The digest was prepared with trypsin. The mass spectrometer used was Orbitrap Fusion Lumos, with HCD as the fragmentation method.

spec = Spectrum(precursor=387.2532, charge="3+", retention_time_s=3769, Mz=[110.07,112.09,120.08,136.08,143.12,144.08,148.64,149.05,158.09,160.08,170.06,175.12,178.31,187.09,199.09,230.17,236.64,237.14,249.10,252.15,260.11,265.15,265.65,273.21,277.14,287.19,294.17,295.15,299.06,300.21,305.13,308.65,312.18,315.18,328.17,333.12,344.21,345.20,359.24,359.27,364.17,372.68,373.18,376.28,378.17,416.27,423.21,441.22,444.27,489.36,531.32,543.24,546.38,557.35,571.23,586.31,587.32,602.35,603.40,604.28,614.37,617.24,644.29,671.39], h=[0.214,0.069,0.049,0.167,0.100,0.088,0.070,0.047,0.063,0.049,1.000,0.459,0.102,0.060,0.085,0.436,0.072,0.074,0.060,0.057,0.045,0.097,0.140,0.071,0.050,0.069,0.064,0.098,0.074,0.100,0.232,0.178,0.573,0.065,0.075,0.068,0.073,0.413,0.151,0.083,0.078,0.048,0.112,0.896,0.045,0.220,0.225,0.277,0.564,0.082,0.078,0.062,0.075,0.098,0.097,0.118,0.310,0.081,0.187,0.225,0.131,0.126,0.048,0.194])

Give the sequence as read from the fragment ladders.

The precursor at m/z 387.2532, charge 3+, has a neutral mass of 1158.738 Da.

Starting from water plus a proton (19.018), the y series reads from the C-terminus:
y1 376.28: +357.26 = K(+229.16)
y2 489.36: +113.08 = L/I
y3 546.38: +57.02 = G
y4 603.40: +57.02 = G
Interval from the last y ion to the full peptide (MH+): 556.35 = residues left unassigned

Stepping through the b ions from the N-terminus, beginning from a proton (1.007):
b1 345.20: +344.19 = D with the terminal +229.16
b2 444.27: +99.07 = V
b3 557.35: +113.08 = L/I
b4 614.37: +57.02 = G
b5 671.39: +57.02 = G
From the final b ion to the full peptide (MH+, water subtracted): 470.34 = a gap that fits K(+229.16) + L/I (order open)

It matches [TMT6plex]-DVLGGLK[TMT6plex], which is 1158.738 Da by calculation. The mass differences alone cannot distinguish L from I.

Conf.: confident, 99%
Annotation: 376.28: y1, 489.36: y2, 546.38: y3, 603.40: y4, 345.20: b1, 444.27: b2, 557.35: b3, 614.37: b4, 671.39: b5, 416.27: a2, 230.17: tag ion